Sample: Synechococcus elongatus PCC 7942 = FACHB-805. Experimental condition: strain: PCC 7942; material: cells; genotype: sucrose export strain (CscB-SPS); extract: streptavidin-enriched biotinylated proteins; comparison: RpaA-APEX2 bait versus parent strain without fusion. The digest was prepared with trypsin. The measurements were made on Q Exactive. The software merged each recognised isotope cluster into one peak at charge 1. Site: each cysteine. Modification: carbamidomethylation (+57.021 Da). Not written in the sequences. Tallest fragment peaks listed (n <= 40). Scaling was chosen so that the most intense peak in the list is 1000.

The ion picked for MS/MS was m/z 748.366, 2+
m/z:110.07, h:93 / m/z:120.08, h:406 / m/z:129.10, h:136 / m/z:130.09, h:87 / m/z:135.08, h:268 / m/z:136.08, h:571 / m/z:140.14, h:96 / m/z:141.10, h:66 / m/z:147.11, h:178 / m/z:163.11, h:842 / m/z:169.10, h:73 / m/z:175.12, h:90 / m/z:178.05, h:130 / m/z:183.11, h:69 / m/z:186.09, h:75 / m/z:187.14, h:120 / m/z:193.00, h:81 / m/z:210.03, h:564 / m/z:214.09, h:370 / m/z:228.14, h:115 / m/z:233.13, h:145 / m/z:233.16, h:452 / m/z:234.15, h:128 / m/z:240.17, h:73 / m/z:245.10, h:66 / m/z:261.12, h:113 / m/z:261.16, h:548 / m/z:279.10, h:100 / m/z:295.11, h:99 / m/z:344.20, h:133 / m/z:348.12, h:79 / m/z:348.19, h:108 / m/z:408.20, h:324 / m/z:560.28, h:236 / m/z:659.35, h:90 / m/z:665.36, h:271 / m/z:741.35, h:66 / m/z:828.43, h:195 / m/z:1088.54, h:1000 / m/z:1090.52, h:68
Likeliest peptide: IFM(ox)PYYGFLNSK (confident)
Molecular formula: C73H102N14O18S; Calculated monoisotopic mass: 1494.7217 Da; Share of listed intensity explained: 58%; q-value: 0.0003
Matched peaks:
- 1088.54: y9
- 136.08: Imm-Y
- 261.16: b2
- 233.16: a2
- 120.08: Imm-F
- 408.20: b3
- 665.36: y6
- 828.43: y7
- 147.11: y1
- 233.13: int. PY-CO
- 129.10: y1-H2O
- 344.20: b3-CH4SO
- 234.15: y2
- 228.14: int. LN
- 261.12: int. PY
- 348.19: y3
- 295.11: int. FM(ox)
- 130.09: y1-NH3
- 245.10: int. M(ox)P